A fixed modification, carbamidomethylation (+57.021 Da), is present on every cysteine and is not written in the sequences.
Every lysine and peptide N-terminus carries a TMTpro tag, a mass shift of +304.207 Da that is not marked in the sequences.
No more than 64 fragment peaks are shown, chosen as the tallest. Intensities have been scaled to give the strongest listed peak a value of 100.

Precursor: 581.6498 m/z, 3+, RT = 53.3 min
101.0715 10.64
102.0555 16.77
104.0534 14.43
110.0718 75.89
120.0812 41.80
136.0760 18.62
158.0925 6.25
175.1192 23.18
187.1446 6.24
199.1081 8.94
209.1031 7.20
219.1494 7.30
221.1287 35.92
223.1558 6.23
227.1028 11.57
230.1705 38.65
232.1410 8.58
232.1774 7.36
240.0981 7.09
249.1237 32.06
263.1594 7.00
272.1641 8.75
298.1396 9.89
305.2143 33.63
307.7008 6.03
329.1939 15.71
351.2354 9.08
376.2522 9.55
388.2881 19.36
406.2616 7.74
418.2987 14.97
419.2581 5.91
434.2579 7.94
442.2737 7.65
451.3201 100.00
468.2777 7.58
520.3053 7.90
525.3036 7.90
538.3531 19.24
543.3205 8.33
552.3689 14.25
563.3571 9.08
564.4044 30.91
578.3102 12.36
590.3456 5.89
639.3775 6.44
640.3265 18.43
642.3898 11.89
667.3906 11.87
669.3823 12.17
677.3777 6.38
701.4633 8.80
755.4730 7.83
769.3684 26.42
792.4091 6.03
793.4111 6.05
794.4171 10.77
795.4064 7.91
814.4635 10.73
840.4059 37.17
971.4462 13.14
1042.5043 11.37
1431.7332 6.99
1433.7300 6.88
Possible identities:
1. GYDEAMAHLK [confident]
Molecular formula: C65[13C]14H125N15[15N]4O22S; Bonds covered: 8 of 9; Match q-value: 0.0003
Peak annotations:
101.0715 10.64 [unknown]
102.0555 16.77 [E immonium]
104.0534 14.43 [M immonium]
110.0718 75.89 [H immonium]
120.0812 41.80 [unknown]
136.0760 18.62 [Y immonium]
158.0925 6.25 [unknown]
175.1192 23.18 [unknown]
187.1446 6.24 [unknown]
199.1081 8.94 [unknown]
209.1031 7.20 [unknown]
219.1494 7.30 [unknown]
221.1287 35.92 [unknown]
223.1558 6.23 [unknown]
227.1028 11.57 [unknown]
230.1705 38.65 [unknown]
232.1410 8.58 [unknown]
232.1774 7.36 [unknown]
240.0981 7.09 [unknown]
249.1237 32.06 [unknown]
263.1594 7.00 [unknown]
272.1641 8.75 [unknown]
298.1396 9.89 [unknown]
305.2143 33.63 [tag ion]
307.7008 6.03 [unknown]
329.1939 15.71 [unknown]
351.2354 9.08 [y3++]
376.2522 9.55 [unknown]
388.2881 19.36 [unknown]
406.2616 7.74 [unknown]
418.2987 14.97 [unknown]
419.2581 5.91 [unknown]
434.2579 7.94 [unknown]
442.2737 7.65 [unknown]
451.3201 100.00 [y1+]
468.2777 7.58 [unknown]
520.3053 7.90 [unknown]
525.3036 7.90 [b2+]
538.3531 19.24 [unknown]
543.3205 8.33 [unknown]
552.3689 14.25 [unknown]
563.3571 9.08 [unknown]
564.4044 30.91 [y2+]
578.3102 12.36 [unknown]
590.3456 5.89 [unknown]
639.3775 6.44 [unknown]
640.3265 18.43 [b3+]
642.3898 11.89 [unknown]
667.3906 11.87 [unknown]
669.3823 12.17 [unknown]
677.3777 6.38 [unknown]
701.4633 8.80 [y3+]
755.4730 7.83 [y4-NH3+]
769.3684 26.42 [b4+]
792.4091 6.03 [unknown]
793.4111 6.05 [unknown]
794.4171 10.77 [unknown]
795.4064 7.91 [unknown]
814.4635 10.73 [unknown]
840.4059 37.17 [b5+]
971.4462 13.14 [b6+]
1042.5043 11.37 [unknown]
1431.7332 6.99 [unknown]
1433.7300 6.88 [unknown]

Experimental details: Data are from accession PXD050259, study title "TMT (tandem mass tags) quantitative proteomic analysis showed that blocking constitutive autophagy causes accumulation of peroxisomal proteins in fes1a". The sample was obtained from Arabidopsis thaliana. Sample details: material: seedlings; medium: MS solid medium. The peptides result from digestion with trypsin. Acquired on Q Exactive HF with HCD.